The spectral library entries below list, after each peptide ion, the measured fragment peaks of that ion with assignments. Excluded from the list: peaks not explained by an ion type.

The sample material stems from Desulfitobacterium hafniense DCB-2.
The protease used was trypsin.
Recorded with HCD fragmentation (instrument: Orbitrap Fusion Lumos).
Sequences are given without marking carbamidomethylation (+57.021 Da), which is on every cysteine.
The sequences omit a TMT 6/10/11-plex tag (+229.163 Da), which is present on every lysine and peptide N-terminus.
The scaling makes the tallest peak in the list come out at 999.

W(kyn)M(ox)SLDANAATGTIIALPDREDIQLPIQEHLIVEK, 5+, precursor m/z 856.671
110.072/323 "imm(H)"
159.077/82 "internal TG"
183.150/157 "internal LP-CO"
186.088/162 "internal AN"
211.145/96 "internal LP"
223.156/73 "internal HL-CO"
230.171/270 "tag ion"
242.114/110 "internal TGT-H2O"
251.151/177 "internal HL"
260.125/74 "internal TGT"
267.110/92 "internal EH"
339.203/146 "internal QLP"
376.277/440 "y1"
420.246/78 "b1"
468.247/115 "internal PIQE"
505.320/433 "y2"
567.281/149 "b2"
604.388/752 "y3"
605.302/77 "internal PIQEH"
654.314/187 "b3"
717.473/999 "y4"
717.931/205 "y10++"
718.390/110 "internal PIQEHL"
767.397/254 "b4"
818.426/328 "b5-CH4SO"
830.557/507 "y5"
882.425/398 "b5"
889.464/107 "b6-CH4SO"
953.461/343 "b6"
967.615/255 "y6"
1003.509/108 "b7-CH4SO"
1067.505/209 "b7"
1074.545/83 "b8-CH4SO"
1096.659/116 "y7"
1138.543/199 "b8"
1201.168/69 "y18++"
1209.580/107 "b9"
1224.714/77 "y8"
1293.235/71 "y20++"
1337.802/74 "y9"
1434.856/218 "y10"
Estimated probability: 90%

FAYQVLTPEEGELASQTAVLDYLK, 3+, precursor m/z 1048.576
101.071/64 "imm(Q)"
120.081/121 "imm(F)"
136.076/108 "imm(Y)"
227.103/267 "internal PE"
230.171/395 "tag ion"
316.115/101 "internal EEG"
356.146/225 "internal PEE"
376.278/551 "y1"
413.168/124 "internal PEEG"
448.277/122 "b2"
489.362/230 "y2"
542.211/267 "internal PEEGE"
611.343/165 "b3"
652.425/447 "y3"
739.400/773 "b4"
767.453/329 "y4"
810.472/166 "a5"
838.469/808 "b5"
880.536/514 "y5"
951.554/776 "b6"
979.607/247 "y6"
1052.601/999 "b7"
1151.691/184 "y8"
1366.780/133 "y10"
1437.816/112 "y11"
Estimated probability: 99%

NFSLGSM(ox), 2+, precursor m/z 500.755
102.055/96 "y1-CH4SO"
120.081/142 "imm(F)"
166.054/639 "y1"
189.088/197 "y2-CH4SO"
230.171/999 "tag ion"
235.075/69 "y2-H2O"
253.086/209 "y2"
292.097/193 "y3-H2O"
316.219/90 "a1"
344.215/385 "b1"
463.288/192 "a2"
491.284/396 "b2"
550.321/172 "a3"
560.306/168 "b3-H2O"
578.316/720 "b3"
663.405/162 "a4"
673.389/70 "b4-H2O"
691.399/175 "b4"
748.421/300 "b5"
Estimated probability: 99%

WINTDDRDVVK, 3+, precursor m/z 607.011
159.092/39 "imm(W)"
230.171/887 "tag ion"
272.137/57 "internal DR"
376.278/507 "y1"
387.164/59 "internal DDR"
388.257/169 "a1"
414.763/54 "y5-NH3++"
416.252/461 "b1"
423.276/515 "y5++"
472.278/37 "y6-NH3++"
475.347/461 "y2"
480.790/999 "y6++"
501.342/62 "a2"
529.337/256 "b2"
565.796/42 "b7++"
574.416/269 "y3"
601.342/42 "precursor-NH3+++"
623.310/137 "b8++"
643.380/203 "b3"
645.850/48 "y9++"
646.351/65 "y9++ iso1"
689.443/235 "y4"
702.393/115 "y10++"
702.893/169 "y10++ iso1"
744.429/68 "b4"
859.456/611 "b5"
974.484/183 "b6"
1228.587/99 "b8-NH3"
Estimated probability: 99%

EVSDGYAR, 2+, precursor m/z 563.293
112.087/48 "imm(R-NH3)"
136.076/426 "imm(Y)"
157.109/21 "y1-H2O"
158.093/204 "y1-NH3"
175.120/528 "y1"
187.108/26 "internal VS"
193.098/71 "internal GY-CO"
221.093/53 "internal GY"
229.130/222 "y2-NH3"
230.171/280 "tag ion"
246.157/56 "y2"
260.089/48 "internal SDG"
292.131/26 "internal GYA"
331.219/145 "a1"
336.121/24 "internal DGY"
359.214/338 "b1"
392.194/36 "y3-NH3"
409.221/32 "y3"
423.153/20 "internal SDGY"
430.288/51 "a2"
449.216/57 "y4-NH3"
458.283/154 "b2"
466.242/999 "y4"
527.305/32 "b3-H2O"
545.315/87 "b3"
554.288/45 "precursor-H2O++"
581.270/44 "y5"
642.332/22 "b4-H2O"
651.276/26 "y6-NH3"
660.343/570 "b4"
668.302/79 "y6"
717.364/580 "b5"
767.370/212 "y7"
852.432/282 "a6"
880.427/269 "b6"
923.469/25 "a7"
951.462/59 "b7"
Estimated probability: 99%